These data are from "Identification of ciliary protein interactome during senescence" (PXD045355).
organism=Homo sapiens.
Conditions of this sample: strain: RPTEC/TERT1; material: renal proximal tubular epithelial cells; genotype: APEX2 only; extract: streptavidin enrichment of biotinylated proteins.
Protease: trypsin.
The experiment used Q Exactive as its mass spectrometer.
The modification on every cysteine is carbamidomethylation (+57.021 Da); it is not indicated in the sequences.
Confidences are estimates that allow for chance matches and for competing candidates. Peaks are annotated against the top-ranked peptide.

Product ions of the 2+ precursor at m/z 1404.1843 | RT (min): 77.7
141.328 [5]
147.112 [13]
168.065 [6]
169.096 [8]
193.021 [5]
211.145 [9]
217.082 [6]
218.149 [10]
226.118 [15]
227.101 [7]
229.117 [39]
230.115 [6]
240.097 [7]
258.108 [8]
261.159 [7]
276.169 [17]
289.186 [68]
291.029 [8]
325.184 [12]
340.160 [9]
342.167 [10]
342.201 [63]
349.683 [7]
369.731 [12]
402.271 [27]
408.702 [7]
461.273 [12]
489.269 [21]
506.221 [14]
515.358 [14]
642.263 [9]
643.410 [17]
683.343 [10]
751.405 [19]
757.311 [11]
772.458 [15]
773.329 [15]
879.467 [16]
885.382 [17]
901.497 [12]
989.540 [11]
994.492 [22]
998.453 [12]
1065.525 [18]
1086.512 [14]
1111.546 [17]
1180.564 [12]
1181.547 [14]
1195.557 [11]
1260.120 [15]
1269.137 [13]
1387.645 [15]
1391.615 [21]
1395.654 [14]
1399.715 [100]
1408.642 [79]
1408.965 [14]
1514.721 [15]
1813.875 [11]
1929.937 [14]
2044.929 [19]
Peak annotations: y12 at 1399.715, b12 at 1408.642, y3 at 289.186, b3 at 342.201, b2 at 229.117, y4 at 402.271, b8 at 994.492, b4 at 489.269, b12-NH3 at 1391.615, b9 at 1065.525, internal-FK at 276.169, y6 at 643.410, b7 at 879.467, y7 at 772.458, internal-PQ at 226.118, y13 at 1514.721, y19++ at 1086.512, parent-NH3++ at 1395.654, internal-FKDD at 506.221, y5 at 515.358, y1 at 147.112, y8 at 901.497, a4 at 461.273, y16 at 1813.875, internal-PQWSEE at 757.311, y2 at 218.149, internal-EQ at 258.108, internal-LF at 261.159, internal-EQ-H2O at 240.097, internal-SE at 217.082, internal-EQ-CO at 230.115
Potential peptides: {"VELFFKDDANNDPQWSEEQLIAAK": "very strong, 99%"}
Chemical formula: C126H187N31O42 | Monoisotopic mass: 2806.3450 Da | Error: +3.2 ppm | Backbone bonds with an ion: 17 of 23 | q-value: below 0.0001 | Protein's organism: Homo sapiens | Precursor neutral mass: 2806.354 Da | Stretches of unproven order: V1-E2, K6-D7, P13-S16